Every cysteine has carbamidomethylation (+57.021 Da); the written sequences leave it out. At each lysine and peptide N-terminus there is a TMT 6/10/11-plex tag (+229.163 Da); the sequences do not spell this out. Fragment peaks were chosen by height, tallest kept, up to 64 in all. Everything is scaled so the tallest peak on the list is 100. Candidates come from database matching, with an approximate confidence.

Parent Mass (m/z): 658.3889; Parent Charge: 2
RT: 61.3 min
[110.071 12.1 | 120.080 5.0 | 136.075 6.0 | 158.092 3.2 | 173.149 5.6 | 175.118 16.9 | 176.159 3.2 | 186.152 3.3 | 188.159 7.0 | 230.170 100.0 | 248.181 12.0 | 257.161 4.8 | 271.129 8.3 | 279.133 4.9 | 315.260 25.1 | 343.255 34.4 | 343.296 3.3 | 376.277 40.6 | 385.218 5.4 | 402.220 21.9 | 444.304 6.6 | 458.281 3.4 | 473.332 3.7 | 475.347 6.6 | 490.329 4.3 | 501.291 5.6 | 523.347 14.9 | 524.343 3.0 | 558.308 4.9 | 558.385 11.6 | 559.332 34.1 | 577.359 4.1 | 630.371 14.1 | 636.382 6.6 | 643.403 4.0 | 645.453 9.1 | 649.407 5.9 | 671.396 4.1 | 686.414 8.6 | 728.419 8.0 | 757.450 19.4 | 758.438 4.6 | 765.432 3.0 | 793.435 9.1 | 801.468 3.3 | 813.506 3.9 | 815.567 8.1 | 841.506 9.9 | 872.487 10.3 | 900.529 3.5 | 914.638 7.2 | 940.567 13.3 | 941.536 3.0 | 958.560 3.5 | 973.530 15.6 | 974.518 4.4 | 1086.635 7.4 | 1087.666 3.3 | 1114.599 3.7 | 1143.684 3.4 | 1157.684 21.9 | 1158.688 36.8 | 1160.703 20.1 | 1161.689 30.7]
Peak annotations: 376.277 = y1 +K, 523.347 = y2 +F, 686.414 = y3 +Y, 757.450 = y4 +A, 872.487 = y5 +D, 973.530 = y6 +T, 343.255 = b1 +L, 444.304 = b2 +T, 559.332 = b3 +D, 630.371 = b4 +A, 793.435 = b5 +Y, 315.260 = a1, 120.080 = imm(F), 136.075 = imm(Y), 230.170 = tag ion
Interpretation: LTDAYFK (confident, 99%)
Elemental formula: C57[13C]8H100N10[15N]2O16
Theoretical neutral mass: 1314.7589 Da
Precursor mass error: +3.3 ppm
Intensity explained: 47%
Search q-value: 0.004
Peptide ends: one end was not made by the enzyme
Order not shown by the fragments: none

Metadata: Organisms in this study: Homo sapiens and Mus musculus. Recorded for this sample: method: TMT isobaric labelling, high pH reversed-phase fractionation, nanoLC-MS/MS DDA; fraction: fraction 3. Enzyme used for proteolysis: trypsin. The experiment used HCD for fragmentation.